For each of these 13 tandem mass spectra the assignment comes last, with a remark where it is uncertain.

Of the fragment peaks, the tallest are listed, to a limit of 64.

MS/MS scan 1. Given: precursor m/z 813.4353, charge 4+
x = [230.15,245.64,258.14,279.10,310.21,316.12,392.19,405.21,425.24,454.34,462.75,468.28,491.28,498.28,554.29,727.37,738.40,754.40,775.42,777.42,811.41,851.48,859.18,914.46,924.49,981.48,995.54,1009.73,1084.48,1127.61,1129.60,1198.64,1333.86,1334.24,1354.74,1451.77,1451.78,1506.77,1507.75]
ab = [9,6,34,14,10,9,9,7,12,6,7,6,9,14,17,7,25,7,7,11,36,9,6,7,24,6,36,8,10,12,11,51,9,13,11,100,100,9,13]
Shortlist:
- [Carbamidomethyl]-LSPLVDELALYDVVNTPGVAADLSHISSVAK: 0.40
Matched peaks:
ion	m/z
a2	230.15
b2	258.14
int YD	279.10
int PLV	310.21
int PLVD	425.24
y9-17^2	462.75
b4	468.28
y5	491.28
b7	811.41
b8	924.49
b9	995.54
y11	1127.61
y12	1198.64
y14	1354.74
y15	1451.78

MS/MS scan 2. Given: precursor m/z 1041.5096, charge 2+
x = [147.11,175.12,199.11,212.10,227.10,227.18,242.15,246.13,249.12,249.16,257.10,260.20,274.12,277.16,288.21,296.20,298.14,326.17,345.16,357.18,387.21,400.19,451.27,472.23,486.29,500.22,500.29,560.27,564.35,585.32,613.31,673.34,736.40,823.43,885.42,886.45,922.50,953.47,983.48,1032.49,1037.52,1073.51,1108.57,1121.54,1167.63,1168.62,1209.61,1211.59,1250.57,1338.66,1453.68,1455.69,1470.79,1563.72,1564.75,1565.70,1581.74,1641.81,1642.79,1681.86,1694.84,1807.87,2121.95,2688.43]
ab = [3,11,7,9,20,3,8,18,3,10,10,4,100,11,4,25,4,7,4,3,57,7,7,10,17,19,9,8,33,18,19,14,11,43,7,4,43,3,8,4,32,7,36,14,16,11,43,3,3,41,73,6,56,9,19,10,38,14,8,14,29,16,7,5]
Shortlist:
- LC[Carbamidomethyl]ILQDETADVSGDLYIR isolated at M+1: 0.90
Mods: carbamidomethylation on C2 | Molecular formula: C89H145N23O32S | Protein match: Transcriptional repressor Tup1 N-terminal domain-containing protein (BJF96_g4614, A0A2J8DQN5) | Position in protein: 356-373 | Species: Verticillium dahliae
Matched peaks:
ion	m/z
y1	175.12
int IL	227.18
int LQ	242.15
a2	246.13
int LY-28	249.16
b2	274.12
int LY	277.16
y2	288.21
int LQD	357.18
b3	387.21
y3	451.27
b4	500.29
y4	564.35
y6	736.40
y7	823.43
y8	922.50
parent-17^2	1032.49
y9	1037.52
y10	1108.57
y11	1209.61
y12	1338.66
y13	1453.68
y14-18	1563.72
y14	1581.74
y15	1694.84

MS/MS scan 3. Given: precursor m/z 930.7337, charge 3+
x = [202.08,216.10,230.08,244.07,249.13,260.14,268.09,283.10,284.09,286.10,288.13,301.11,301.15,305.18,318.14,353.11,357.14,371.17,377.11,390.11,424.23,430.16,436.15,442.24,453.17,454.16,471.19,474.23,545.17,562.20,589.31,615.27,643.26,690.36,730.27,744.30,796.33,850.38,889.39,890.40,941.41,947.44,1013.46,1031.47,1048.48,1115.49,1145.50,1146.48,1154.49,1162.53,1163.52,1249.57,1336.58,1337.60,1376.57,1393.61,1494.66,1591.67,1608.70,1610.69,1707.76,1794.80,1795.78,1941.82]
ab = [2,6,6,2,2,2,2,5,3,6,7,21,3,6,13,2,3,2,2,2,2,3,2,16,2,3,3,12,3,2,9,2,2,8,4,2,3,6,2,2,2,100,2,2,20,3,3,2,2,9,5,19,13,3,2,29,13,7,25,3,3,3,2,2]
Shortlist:
- ANDC[Carbamidomethyl]TWTFSVNTGSSNTPC[Carbamidomethyl]TFHTK[Carbamidomethyl]: 0.30
- ANDC[Carbamidomethyl]TWTFSVNTGSSNTPC[Carbamidomethyl]TFH[Carbamidomethyl]TK: 0.30
The peaks do not settle the modification site.
Matched peaks under the best match:
ion	m/z
int SN	202.08
int NT	216.10
int ND	230.08
int TF	249.13
int TW-28	260.14
b3-18	283.10
b3-17	284.09
int TW	288.13
b3	301.11
int SVN	301.15
y2	305.18
int DC[Carbamidomethyl]T	377.11
int NDC[Carbamidomethyl]	390.11
y3-18	424.23
y3	442.24
y7^2	474.23
b5-17	545.17
b5	562.20
y4	589.31
int PC[Carbamidomethyl]TFH	643.26
y5	690.36
b6-18	730.27
y14-17^2	796.33
y6	850.38
y16-17^2	889.39
y7	947.44
y18-17^2	1013.46
y8-17	1031.47
y8	1048.48
y9-17	1145.50
y9	1162.53
y10	1249.57
y11	1336.58
y12-17	1376.57
y12	1393.61
y13	1494.66
y14-17	1591.67
y14	1608.70
y15	1707.76
y16	1794.80

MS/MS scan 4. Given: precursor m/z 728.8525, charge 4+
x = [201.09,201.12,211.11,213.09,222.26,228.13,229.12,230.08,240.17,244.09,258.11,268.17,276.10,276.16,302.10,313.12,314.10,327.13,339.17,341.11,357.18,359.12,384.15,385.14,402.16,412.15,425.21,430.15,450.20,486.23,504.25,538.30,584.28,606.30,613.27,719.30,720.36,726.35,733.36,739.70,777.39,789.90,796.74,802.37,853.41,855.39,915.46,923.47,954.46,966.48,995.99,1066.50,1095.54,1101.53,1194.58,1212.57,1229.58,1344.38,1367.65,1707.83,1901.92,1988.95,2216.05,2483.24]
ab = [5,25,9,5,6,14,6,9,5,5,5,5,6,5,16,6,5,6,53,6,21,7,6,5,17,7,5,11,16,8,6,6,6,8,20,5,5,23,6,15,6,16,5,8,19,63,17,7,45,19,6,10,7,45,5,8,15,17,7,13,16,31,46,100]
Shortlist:
- AGN[Deamidated]GEPGIGGLSGHELGSVRPAQGEFFDR: 0.90
Mods: deamidation on N3 | Molecular formula: C125H190N38O43 | Protein match: Ribosomal protein YMR-31 (BJF96_g3105, A0A2J8D8V9) | Position in protein: 80-108 | Species: Verticillium dahliae
Matched peaks:
ion	m/z
int GIG	228.13
int GN[Deamidated]G	230.08
b3	244.09
int PGI	268.17
int N[Deamidated]GE	302.10
int GN[Deamidated]GE	359.12
a5	402.16
b5-18	412.15
b5	430.15
y4	584.28
y20^3	720.36
y13^2	733.36
y14^2	789.90
b20-17^2	915.46
y9	1066.50
b26-18^2	1229.58
y15	1707.83
y17	1901.92
y18	1988.95
y21	2216.05
y24	2483.24

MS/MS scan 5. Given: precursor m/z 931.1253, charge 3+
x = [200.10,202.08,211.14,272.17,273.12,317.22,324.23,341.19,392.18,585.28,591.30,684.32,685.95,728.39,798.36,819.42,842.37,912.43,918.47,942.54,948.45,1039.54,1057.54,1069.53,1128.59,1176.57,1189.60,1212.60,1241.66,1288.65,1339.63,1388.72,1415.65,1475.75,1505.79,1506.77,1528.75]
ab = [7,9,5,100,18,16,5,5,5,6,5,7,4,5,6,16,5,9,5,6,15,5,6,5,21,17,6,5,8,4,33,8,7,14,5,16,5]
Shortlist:
- ASPSELEQNIAQALYDLETNTADLK[Carbamidomethyl]: 0.30
- ASPSELEQNIAQALYDLETNTAD[Carbamidomethyl]LK: 0.05
The peaks do not settle the modification site.
Matched peaks under the best match:
ion	m/z
y2	317.22
int LYD	392.18
b6	585.28
y7	819.42
b8	842.37
y16^2	918.47
y8	948.45
b10	1069.53
y10	1176.57
b13	1339.63

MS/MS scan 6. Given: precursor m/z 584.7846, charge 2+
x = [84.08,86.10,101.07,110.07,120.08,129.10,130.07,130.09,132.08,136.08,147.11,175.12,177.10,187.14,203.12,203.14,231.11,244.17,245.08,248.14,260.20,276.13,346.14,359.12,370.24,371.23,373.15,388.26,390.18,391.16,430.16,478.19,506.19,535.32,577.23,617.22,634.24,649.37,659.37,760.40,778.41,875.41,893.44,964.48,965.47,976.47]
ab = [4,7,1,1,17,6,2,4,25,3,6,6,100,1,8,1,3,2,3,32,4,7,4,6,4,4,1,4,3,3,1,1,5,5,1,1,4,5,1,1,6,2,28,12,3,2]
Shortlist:
- [Carbamidomethyl]-FADENFQLK: 0.85
Mods: carbamidomethylation on the N-terminus | Molecular formula: C53H77N13O17 | Protein match: Peptidyl-prolyl cis-trans isomerase (BJF96_g9547, A0A2J8BQY5) | Position in protein: 97-105 | Species: Verticillium dahliae
Matched peaks:
ion	m/z
immonium K-17	84.08
immonium L/I	86.10
immonium Q	101.07
immonium F	120.08
y1-18	129.10
y1-17	130.09
y1	147.11
a1	177.10
int DE	245.08
a2	248.14
y2	260.20
b2	276.13
int DEN	359.12
y3-18	370.24
y3-17	371.23
b3-18	373.15
y3	388.26
int NFQ	390.18
b3	391.16
int ADEN	430.16
int DENF	506.19
y4	535.32
b5-17	617.22
b5	634.24
y5	649.37
y6-18	760.40
y6	778.41
y7	893.44
y8	964.48

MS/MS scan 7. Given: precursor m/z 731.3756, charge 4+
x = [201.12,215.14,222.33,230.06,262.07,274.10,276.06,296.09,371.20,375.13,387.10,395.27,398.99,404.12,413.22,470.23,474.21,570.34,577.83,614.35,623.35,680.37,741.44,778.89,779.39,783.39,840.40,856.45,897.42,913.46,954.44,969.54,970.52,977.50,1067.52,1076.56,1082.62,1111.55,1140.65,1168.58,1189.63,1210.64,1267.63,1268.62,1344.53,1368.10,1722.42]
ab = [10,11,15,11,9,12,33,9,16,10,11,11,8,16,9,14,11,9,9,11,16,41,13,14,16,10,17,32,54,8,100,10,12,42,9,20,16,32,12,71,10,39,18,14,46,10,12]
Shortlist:
- RVDKLEDLLAQC[Carbamidomethyl]DVVTINC[Carbamidomethyl]PLH[Carbamidomethyl]EK: 0.60
- RVDKLEDLLAQC[Carbamidomethyl]DVVTINC[Carbamidomethyl]PLHE[Carbamidomethyl]K: 0.15
The peaks do not settle the modification site.
Matched peaks under the best match:
ion	m/z
int VT	201.12
int TI	215.14
int C[Carbamidomethyl]D	276.06
b3	371.20
int C[Carbamidomethyl]DV	375.13
int QC[Carbamidomethyl]D	404.12
y3	470.23
y5	680.37
b6	741.44
b13^2	778.89
y6	840.40
b7	856.45
y7	954.44
b8	969.54
y16^2	977.50
y8	1067.52
b9	1082.62
y9	1168.58
y10	1267.63

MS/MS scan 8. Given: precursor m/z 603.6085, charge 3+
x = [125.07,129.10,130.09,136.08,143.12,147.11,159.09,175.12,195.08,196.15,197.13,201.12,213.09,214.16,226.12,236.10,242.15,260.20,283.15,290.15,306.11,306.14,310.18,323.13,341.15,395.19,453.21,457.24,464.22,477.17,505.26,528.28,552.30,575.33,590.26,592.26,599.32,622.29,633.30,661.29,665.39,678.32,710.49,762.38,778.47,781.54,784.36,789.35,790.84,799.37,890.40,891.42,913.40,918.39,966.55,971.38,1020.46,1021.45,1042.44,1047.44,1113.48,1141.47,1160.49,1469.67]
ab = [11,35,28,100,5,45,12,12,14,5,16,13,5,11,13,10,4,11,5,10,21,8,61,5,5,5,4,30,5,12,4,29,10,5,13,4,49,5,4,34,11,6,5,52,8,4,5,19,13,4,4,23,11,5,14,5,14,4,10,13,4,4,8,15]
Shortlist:
- NPQDIAQEEYAAFYK with a sodium ion in place of a proton (+21.982 Da); the site is not settled: 0.90
Protein match: Histidine kinase/HSP90-like ATPase domain-containing protein (BJF96_g10073, A0AA44W839) | Position in protein: 274-288 | Species: Verticillium dahliae
Matched peaks:
ion	m/z
y1-18	129.10
y1-17	130.09
immonium Y	136.08
y1	147.11
b2-17	195.08
int PQ	226.12
int AAF	290.15
int YAA	306.14
y2	310.18
b3-17	323.13
y3	457.24
b4	477.17
y4	528.28
b5	590.26
y5	599.32
a6	633.30
b6	661.29
y6	762.38
b7	789.35
y13-17^2	790.84
y13^2	799.37
a8	890.40
y7	891.42
b8	918.39
y8	1020.46
b9	1047.44
y12	1469.67

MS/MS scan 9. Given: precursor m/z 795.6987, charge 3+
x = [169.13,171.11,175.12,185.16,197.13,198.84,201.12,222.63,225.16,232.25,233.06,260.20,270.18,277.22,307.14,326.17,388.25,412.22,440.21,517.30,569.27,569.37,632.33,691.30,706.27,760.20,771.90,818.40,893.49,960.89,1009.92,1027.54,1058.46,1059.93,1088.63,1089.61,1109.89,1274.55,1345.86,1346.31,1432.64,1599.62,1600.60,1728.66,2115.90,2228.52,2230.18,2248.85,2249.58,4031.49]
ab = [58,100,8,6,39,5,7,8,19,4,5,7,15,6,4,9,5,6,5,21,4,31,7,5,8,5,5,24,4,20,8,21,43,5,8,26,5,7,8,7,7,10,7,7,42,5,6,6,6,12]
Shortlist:
- VAVPVENEDGTTGFEWDEQLK + a sodium ion in place of a proton (+21.982 Da) (site open): 0.90
Protein match: Acetyltransferase component of pyruvate dehydrogenase complex (BJF96_g5500, A0A366Q4P0) | Position in protein: 404-424 | Species: Verticillium dahliae
Matched peaks:
ion	m/z
int VP-28	169.13
b2	171.11
int VP	197.13
y2	260.20
b3	270.18
int PVE	326.17
y3	388.25
int PVEN	440.21
y4	517.30
y5	632.33
y6	818.40
y17^2	1009.92
y18^2	1058.46
y10	1274.55
y12	1432.64
y18	2115.90

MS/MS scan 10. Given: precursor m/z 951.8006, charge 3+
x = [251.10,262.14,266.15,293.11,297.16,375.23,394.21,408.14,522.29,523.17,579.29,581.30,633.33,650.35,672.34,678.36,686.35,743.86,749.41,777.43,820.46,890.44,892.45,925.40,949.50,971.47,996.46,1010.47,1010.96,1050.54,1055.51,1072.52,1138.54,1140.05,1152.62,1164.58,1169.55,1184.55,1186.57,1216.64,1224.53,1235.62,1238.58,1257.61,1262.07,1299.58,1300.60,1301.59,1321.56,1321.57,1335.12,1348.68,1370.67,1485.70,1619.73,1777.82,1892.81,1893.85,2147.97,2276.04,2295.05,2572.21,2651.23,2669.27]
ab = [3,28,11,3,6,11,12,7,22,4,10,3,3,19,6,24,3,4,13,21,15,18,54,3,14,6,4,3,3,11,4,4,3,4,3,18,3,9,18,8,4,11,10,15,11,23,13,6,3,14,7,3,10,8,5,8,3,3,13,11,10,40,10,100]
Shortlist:
- IAPPAQGQVVDYEDLANTEAVQFLDK plus a sodium ion in place of a proton (+21.982 Da), site not determined: 0.90
Matched peaks:
ion	m/z
y2	262.14
int APP	266.15
int YE	293.11
int PAQ	297.16
y3	375.23
int PPAQ	394.21
int DYE	408.14
y4	522.29
int DYED	523.17
int PPAQGQ	579.29
int PAQGQV	581.30
y5-17	633.33
y5	650.35
y6	749.41
y7	820.46
y8	971.47
y17^2	996.46
y9-17	1055.51
y9	1072.52
y20^2	1138.54
y10-17	1169.55
y10	1186.57
y11	1257.61
y24^2	1335.12
y12	1370.67
y13	1485.70
y15	1777.82
y20	2276.04
y23	2572.21
y24-18	2651.23
y24	2669.27

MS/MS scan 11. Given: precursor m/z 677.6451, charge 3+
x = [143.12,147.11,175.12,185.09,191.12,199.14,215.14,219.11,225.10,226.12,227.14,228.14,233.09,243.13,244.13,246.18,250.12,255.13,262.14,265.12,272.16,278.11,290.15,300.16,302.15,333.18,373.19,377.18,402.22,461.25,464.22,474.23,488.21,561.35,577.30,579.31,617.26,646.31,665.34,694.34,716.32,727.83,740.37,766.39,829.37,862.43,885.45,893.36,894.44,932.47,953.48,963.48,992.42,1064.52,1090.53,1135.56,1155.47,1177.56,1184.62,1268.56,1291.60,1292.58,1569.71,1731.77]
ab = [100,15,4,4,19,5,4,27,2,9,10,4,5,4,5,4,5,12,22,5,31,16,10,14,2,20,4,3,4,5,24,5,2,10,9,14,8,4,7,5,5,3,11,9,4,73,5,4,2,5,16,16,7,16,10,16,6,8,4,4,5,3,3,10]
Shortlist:
- [Carbamidomethyl]-LEYNYNSHNVYIMADK: 0.65
- LE[Carbamidomethyl]YNYNSHNVYIMADK: 0.05
The peaks do not settle the modification site.
Matched peaks under the best match:
ion	m/z
a1	143.12
y1	147.11
int SH	225.10
y2-18	244.13
int YN-28	250.12
y2	262.14
a2	272.16
int YN	278.11
b2	300.16
y3	333.18
y4	464.22
y5	577.30
y11^2	646.31
b11^2	727.83
y6	740.37
y8	953.48
y9	1090.53
y10	1177.56
y11	1291.60
y14	1731.77

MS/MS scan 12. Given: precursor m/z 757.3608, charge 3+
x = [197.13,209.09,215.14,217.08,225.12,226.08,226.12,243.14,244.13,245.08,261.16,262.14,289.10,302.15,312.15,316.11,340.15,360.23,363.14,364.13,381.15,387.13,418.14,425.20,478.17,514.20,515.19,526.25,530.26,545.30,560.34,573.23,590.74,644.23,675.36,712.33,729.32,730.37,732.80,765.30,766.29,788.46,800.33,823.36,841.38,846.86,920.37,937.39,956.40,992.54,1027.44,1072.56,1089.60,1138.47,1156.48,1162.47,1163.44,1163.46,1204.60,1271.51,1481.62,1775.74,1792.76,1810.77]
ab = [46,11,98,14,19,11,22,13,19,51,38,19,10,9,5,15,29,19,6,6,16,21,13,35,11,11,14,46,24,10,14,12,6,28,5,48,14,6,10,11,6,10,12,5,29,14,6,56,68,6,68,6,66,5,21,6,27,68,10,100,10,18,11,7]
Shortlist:
- QDHNGFTHQDPGFLDTVVNK isolated at M+1: 0.99
Mods: none | Molecular formula: C99H145N29O33 | Protein match: Phosphoketolase (BJF96_g5862, A0A2J8DGH6) | Position in protein: 553-572 | Species: Verticillium dahliae
Matched peaks:
ion	m/z
b2-18	226.08
y2-17	244.13
y2	261.16
int PGF	302.15
y3	360.23
b3-18	363.14
b3-17	364.13
b3	381.15
b4-17	478.17
int PGFLD	530.26
y10^2	545.30
y5	560.34
b10^2	590.74
y6	675.36
b13-17^2	732.80
y7	788.46
b7	800.33
b15-17^2	846.86
b8-17	920.37
b8	937.39
y9	992.54
y10-17	1072.56
y10	1089.60
b10-18	1162.47
b10-17	1163.44
b10-18 M+1	1163.46
y11	1204.60
b13	1481.62
b16-18	1792.76
b16	1810.77

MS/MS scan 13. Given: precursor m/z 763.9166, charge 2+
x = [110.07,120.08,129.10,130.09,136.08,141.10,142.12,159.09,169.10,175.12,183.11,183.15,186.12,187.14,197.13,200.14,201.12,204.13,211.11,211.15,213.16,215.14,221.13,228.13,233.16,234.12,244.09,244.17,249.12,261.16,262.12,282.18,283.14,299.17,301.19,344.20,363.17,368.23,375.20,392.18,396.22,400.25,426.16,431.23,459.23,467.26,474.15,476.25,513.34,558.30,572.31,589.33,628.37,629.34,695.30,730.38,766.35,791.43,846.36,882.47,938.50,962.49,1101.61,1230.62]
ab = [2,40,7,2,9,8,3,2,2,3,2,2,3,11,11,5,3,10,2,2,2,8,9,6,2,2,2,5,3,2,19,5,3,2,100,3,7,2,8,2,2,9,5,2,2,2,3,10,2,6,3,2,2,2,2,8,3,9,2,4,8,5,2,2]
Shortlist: unassigned

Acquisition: The sample was obtained from Verticillium dahliae JR2. Cleavage enzyme: trypsin. Measured on Q Exactive HF. These are deconvoluted peaks, so an ion of higher charge, the precursor included, can appear at its 1+ m/z.